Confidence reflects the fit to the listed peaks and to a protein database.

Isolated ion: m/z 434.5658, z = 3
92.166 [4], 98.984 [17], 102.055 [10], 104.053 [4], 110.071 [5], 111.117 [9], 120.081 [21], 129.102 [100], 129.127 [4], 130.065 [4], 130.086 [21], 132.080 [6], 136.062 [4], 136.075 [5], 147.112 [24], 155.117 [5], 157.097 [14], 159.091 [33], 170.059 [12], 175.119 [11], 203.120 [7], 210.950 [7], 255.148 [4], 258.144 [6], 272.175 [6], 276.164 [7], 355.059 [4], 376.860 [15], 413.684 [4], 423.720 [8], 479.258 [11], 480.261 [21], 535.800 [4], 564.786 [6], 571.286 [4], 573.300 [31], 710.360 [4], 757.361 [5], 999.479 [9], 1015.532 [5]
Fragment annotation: 147.112 [y1+ +K]; 423.720 [y7++]; 480.261 [y8++ +L]; 573.300 [y9++ +W]; 157.097 [b2+ +GV]; 571.286 [b5+ +WLD]; 130.086 [y1-NH3+]; 258.144 [y2-H2O+]; 564.786 [y9-NH3++]; 710.360 [b6-NH3+]; 129.102 [a2+]; 102.055 [immonium E]; 159.091 [immonium W]
Candidates, best first:
1) GVWLDRGELEK (confident, 99%)
Mods: none; Chemical formula: C58H92N16O18; Precursor mass error: -1.5 ppm; Explained intensity: 59%; Bond coverage: 5 of 10; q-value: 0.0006; Source protein: Zn finger TFIIB-family transcription factor (CCNA_02595, A0A0H3CCI4); Residues: 31-41; Taxon: Caulobacter vibrioides; Order not shown by the fragments: G1-V2, R6-E10

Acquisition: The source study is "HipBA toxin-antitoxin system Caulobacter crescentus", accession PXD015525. In terms of species, the sample is from Caulobacter vibrioides NA1000. Recorded for this sample: strain: NA1000; material: cells; genotype: wild type; time: exponential phase; medium: PYE; extract: SCX fraction, IMAC phosphopeptide enrichment. The proteins were cleaved with trypsin. The measurements used Q Exactive as the mass spectrometer and HCD for fragmentation.